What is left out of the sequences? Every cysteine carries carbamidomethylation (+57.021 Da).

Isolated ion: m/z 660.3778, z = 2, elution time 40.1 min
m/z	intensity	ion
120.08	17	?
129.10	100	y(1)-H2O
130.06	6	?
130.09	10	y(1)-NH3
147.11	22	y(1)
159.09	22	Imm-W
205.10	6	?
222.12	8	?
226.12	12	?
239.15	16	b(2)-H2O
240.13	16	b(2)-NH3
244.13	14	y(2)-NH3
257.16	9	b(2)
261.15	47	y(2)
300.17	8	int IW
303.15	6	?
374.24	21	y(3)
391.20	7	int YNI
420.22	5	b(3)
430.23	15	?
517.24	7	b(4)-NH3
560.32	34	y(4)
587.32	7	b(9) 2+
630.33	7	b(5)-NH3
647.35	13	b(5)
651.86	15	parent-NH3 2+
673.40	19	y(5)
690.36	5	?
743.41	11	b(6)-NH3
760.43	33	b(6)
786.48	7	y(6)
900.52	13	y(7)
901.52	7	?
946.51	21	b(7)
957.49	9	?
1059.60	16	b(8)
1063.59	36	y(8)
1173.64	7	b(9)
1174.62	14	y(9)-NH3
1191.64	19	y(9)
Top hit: KQYNIIWLNK
How sure: 0.99
Runners-up: none
Elemental formula: C63H98N16O15
Theoretical neutral mass: 1318.7398 Da
Intensity explained: 86%
Source protein: Vitellogenin-6 (vit-6, P18948)
Protein positions: 1435-1444
Order not shown by the fragments: none

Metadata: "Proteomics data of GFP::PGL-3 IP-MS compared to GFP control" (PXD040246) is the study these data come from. Species sampled: Caenorhabditis elegans. Sample conditions: material: embryos; treatment: heat stress (26 °C); extract: GFP-Trap immunoprecipitation. The enzyme used for digestion was trypsin. Note that the data were acquired on Orbitrap Exploris 480 with HCD fragmentation.